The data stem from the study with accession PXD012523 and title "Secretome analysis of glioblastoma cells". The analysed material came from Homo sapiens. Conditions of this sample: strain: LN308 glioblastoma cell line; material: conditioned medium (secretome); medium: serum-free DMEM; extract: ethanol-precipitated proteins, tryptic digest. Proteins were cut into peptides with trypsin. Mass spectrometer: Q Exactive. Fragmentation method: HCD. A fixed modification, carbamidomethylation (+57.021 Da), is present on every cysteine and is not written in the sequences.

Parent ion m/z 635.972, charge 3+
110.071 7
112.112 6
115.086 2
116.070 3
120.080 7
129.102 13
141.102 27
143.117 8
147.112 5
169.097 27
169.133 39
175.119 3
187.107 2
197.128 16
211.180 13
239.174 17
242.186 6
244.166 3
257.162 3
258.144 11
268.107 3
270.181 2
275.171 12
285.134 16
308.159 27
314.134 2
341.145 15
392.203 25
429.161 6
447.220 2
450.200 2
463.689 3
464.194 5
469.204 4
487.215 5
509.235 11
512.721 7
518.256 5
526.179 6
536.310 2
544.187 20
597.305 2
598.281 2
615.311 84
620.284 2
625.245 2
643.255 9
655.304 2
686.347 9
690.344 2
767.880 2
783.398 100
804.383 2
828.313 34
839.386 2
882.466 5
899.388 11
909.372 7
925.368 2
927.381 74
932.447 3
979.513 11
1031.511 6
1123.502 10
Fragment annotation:
110.07: Imm-H
120.08: Imm-F
129.10: y1-H2O
141.10: internal PA-CO
147.11: y1
169.10: internal PA
169.13: internal VP-CO
197.13: internal VP
257.16: y2-H2O
258.14: y2-NH3
275.17: y2
285.13: b2
308.16: y6++
314.13: internal PDT
341.15: internal PAGD
392.20: y8++
429.16: internal PDTD
447.22: y4
464.19: b8++
469.20: internal PAGDQ
509.24: internal PAPAGD
512.72: b9++
518.26: y5
544.19: internal PDTDD
597.31: y12++
598.28: y6-NH3
615.31: y6
643.26: internal PDTDDV
686.35: y7
783.40: y8
828.31: b7
882.47: y9
899.39: a8
909.37: b8-H2O
927.38: b8
979.51: y10
1123.50: b10
Leading candidate: FHPDTDDVPVPAPAGDQK (prob. 99%)
PTMs: none
Calculated mass: 1904.8905 Da
Protein: Nucleobindin-1 (NUCB1, Q02818)
Location: 422-439
Species: Homo sapiens
Neutral mass: 1904.894 Da
Residues whose order the peaks leave open: F1-H2, P3-D6, G15-D16